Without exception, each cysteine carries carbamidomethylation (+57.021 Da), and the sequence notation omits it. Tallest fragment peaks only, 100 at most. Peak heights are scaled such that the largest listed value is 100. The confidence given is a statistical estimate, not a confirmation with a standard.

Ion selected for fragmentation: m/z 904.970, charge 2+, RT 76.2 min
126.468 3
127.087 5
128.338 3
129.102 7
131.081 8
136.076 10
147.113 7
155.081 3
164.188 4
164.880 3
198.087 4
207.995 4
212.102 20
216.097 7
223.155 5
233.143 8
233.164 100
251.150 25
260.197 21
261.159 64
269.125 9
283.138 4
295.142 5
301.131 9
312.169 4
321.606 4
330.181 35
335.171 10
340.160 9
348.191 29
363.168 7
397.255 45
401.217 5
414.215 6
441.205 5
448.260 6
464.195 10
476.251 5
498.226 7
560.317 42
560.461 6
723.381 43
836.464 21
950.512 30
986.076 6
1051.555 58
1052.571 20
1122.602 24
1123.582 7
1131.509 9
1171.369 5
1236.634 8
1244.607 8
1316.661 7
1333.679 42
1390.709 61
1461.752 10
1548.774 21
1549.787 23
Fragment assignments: y1 = 147.113 | y2 = 260.197 | y3 = 397.255 | y4 = 560.317 | y5 = 723.381 | y6 = 836.464 | y7 = 950.512 | y8 = 1051.555 | y9 = 1122.602 | y10 = 1236.634 | y11 = 1333.679 | y12 = 1390.709 | y13 = 1461.752 | y14 = 1548.774 | b2 = 261.159 | b3 = 348.191 | b5 = 476.251 | y1-18 = 129.102 | y11-17 = 1316.661 | b3-18 = 330.181 | b4-18 = 401.217 | a2 = 233.164 | a5 = 448.260 | int(GP-28) = 127.087 | int(GP) = 155.081 | int(TN-18) = 198.087 | int(PN) = 212.102 | int(TN) = 216.097 | int(HL-28) = 223.155 | int(HL) = 251.150 | int(GPN) = 269.125 | int(PNA) = 283.138 | int(YH) = 301.131 | int(AGPN) = 340.160 | int(YHL) = 414.215 | int(YYH) = 464.195 | int(PNATN) = 498.226 | Y immonium = 136.076 | y8 M+1 = 1052.571 | y14 M+1 = 1549.787
Peptide candidates:
1. FLSAGPNATNLYYHLK - near certain
Modifications: none; Formula: C85H125N21O23; Theoretical neutral mass: 1807.9257 Da

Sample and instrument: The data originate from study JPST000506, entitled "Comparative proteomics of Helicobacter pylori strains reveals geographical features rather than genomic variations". The sample: organism: Helicobacter pylori. For digestion, trypsin was used.